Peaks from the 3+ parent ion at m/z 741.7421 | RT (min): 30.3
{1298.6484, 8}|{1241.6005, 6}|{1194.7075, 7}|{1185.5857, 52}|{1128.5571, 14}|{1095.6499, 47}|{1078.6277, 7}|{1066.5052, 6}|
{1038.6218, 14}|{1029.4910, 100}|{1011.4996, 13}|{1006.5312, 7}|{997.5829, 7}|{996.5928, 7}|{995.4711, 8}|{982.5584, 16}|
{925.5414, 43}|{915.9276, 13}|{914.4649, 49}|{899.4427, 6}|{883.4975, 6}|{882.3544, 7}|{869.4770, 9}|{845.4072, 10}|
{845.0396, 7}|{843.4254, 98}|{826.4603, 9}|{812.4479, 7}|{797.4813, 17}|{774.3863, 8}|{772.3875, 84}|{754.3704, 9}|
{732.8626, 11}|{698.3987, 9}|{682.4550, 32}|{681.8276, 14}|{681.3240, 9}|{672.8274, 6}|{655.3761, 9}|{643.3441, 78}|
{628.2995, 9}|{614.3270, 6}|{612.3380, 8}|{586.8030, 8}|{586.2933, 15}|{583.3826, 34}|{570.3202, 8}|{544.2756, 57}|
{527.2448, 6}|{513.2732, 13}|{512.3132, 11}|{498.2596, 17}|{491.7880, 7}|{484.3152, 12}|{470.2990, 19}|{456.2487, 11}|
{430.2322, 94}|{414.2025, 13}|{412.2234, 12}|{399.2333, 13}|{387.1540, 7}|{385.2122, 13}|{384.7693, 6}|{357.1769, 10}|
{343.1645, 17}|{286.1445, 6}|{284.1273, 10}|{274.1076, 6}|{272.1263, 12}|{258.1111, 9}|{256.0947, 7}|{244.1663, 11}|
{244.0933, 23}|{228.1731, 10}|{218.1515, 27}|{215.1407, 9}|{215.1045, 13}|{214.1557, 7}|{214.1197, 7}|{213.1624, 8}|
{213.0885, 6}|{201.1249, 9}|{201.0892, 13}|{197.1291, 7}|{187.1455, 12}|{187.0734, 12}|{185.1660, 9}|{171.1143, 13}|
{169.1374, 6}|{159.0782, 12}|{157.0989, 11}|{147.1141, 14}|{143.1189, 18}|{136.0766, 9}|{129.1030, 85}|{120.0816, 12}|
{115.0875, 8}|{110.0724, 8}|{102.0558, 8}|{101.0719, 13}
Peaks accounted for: 101.0719 -> immonium Q | 102.0558 -> immonium E | 129.1030 -> y1-H2O | 143.1189 -> LG-CO internal | 147.1141 -> y1 | 157.0989 -> GV internal | 159.0782 -> DA-CO internal | 171.1143 -> LG internal | 185.1660 -> IV-CO internal | 187.0734 -> DA internal | 201.0892 -> AE internal | 201.1249 -> y2-NH3 | 213.0885 -> PD internal | 213.1624 -> IV internal | 214.1197 -> VN internal | 215.1045 -> VD internal | 218.1515 -> y2 | 228.1731 -> b2 | 244.0933 -> DQ internal | 258.1111 -> DAA internal | 272.1263 -> GVD internal | 284.1273 -> PDA internal | 343.1645 -> VDQ internal | 357.1769 -> DQL internal | 385.2122 -> LGVD internal | 387.1540 -> DAAE internal | 412.2234 -> y4-H2O | 414.2025 -> DQLG internal | 430.2322 -> y4 | 456.2487 -> IVDQ internal | 470.2990 -> b4 | 484.3152 -> KEII internal | 527.2448 -> y5-NH3 | 544.2756 -> y5 | 583.3826 -> b5 | 643.3441 -> y6 | 655.3761 -> b12 2+ | 682.4550 -> b6 | 754.3704 -> y7-H2O | 772.3875 -> y7 | 797.4813 -> b7 | 843.4254 -> y8 | 914.4649 -> y9 | 925.5414 -> b8 | 1029.4910 -> y10 | 1038.6218 -> b9 | 1078.6277 -> b10-NH3 | 1095.6499 -> b10 | 1128.5571 -> y11 | 1185.5857 -> y12 | 1194.7075 -> b11
Peptide call: VKEIIVDQLGVDAAEVNPDAK
Chance of being right: 99%
Lower-ranked matches: n/a
Molecular formula: C97H163N25O34; Precursor error: +11.3 ppm; Bond coverage: 17 of 20; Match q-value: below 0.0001

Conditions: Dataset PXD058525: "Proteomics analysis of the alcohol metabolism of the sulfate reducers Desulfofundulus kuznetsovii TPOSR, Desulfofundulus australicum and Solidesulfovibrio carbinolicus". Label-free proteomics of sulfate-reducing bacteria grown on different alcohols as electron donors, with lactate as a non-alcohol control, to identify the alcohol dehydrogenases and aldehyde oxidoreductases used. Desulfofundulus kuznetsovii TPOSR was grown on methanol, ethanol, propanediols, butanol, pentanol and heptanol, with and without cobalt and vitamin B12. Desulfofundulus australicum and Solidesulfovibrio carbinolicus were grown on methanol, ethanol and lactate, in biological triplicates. The sample: material: cells; genotype: wild type; treatment: electron donor: methanol; dose: 20 mM; medium: sulfate basal medium with cobalt and vitamin B12; time: mid-exponential phase. The digestion used trypsin. Peptides were fragmented with HCD and the spectra were recorded on Orbitrap Exploris 480.